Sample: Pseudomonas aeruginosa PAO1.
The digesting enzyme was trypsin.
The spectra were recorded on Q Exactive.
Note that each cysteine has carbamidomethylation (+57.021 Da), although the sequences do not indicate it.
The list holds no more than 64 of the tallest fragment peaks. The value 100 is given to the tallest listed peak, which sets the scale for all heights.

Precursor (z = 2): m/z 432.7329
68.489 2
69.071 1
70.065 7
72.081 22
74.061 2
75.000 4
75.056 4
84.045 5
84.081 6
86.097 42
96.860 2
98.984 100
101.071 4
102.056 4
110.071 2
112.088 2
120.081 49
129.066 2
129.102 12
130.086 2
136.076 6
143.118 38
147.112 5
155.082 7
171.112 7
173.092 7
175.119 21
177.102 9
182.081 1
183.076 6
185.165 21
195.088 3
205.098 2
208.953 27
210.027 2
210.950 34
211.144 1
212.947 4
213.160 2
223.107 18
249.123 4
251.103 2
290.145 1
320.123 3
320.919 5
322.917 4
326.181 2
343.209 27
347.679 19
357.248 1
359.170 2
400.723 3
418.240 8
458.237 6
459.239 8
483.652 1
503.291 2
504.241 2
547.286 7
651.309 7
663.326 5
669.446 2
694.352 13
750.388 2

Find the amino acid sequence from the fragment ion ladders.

For the precursor at m/z 432.7329 in charge state 2+, the neutral mass is 863.451 Da.

y series, C-terminal end first, starting from the mass of water plus a proton (19.018):
y1 175.119: +156.101 = R
y2 290.145: +115.026 = D
y3 418.240: +128.095 = K
y4 547.286: +129.046 = E
y5 694.352: +147.066 = F
Gap between the last y ion and the whole peptide (MH+): 170.11 = tentatively A + V, or G + L/I, order unknown

Together the steps give [170.11 Da]FEKDR, with each open stretch written as its mass.

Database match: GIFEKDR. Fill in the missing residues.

170.11 Da is GI, whose residues add up to 170.106.
Total: 863.450 Da calculated, 863.451 Da from the precursor.

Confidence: firm
Ion assignments: 175.119 is y1, 290.145 is y2, 418.240 is y3, 547.286 is y4, 694.352 is y5, 347.679 is y5²⁺, 171.112 is b2, 143.118 is a2, 84.045 is Imm-E-H2O, 84.081 is Imm-K-NH3, 86.097 is Imm-L/I, 102.056 is Imm-E, 112.088 is Imm-R-NH3, 120.081 is Imm-F